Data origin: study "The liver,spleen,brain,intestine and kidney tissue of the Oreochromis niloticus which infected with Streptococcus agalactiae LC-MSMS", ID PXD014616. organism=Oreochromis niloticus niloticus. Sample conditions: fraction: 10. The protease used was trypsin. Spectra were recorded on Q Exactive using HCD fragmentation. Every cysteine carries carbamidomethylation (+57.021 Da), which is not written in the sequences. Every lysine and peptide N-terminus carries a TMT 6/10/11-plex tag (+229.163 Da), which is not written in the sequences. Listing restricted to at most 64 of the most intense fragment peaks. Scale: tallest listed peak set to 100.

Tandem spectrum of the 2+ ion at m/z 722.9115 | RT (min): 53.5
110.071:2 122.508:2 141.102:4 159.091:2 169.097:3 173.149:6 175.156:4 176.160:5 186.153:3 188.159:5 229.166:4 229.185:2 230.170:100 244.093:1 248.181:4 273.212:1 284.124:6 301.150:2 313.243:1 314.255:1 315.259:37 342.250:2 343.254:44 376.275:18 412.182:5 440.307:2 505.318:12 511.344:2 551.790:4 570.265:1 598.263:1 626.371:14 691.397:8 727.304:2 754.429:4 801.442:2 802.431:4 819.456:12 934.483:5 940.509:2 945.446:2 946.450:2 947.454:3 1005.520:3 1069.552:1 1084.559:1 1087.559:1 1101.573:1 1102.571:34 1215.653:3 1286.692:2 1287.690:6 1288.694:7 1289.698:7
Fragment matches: 376.275: y1 +K, 505.318: y2 +E, 691.397: y3 +W, 819.456: y4 +Q, 934.483: y5 +D, 1005.520: y6 +A, 1102.571: y7 +P, 551.790: y7++, 343.254: b1 +L, 440.307: b2 +P, 511.344: b3 +A, 626.371: b4 +D, 754.429: b5 +Q, 940.509: b6 +W, 1069.552: b7 +E, 801.442: y4-H2O, 802.431: y4-NH3, 1084.559: y7-H2O, 315.259: a1, 141.102: internal PA-CO, 169.097: internal PA, 244.093: internal DQ, 284.124: internal PAD, 412.182: internal PADQ, 598.263: internal PADQW, 727.304: internal PADQWE, 159.091: imm. W, 230.170: tag ion
Peptide matches:
* LPADQWEK (99%)
Mods: only the fixed ones
Theoretical neutral mass: 1443.8128 Da
Error: -3.0 ppm
Bonds covered: 7 of 7
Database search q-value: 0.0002
Measured neutral mass: 1443.808 Da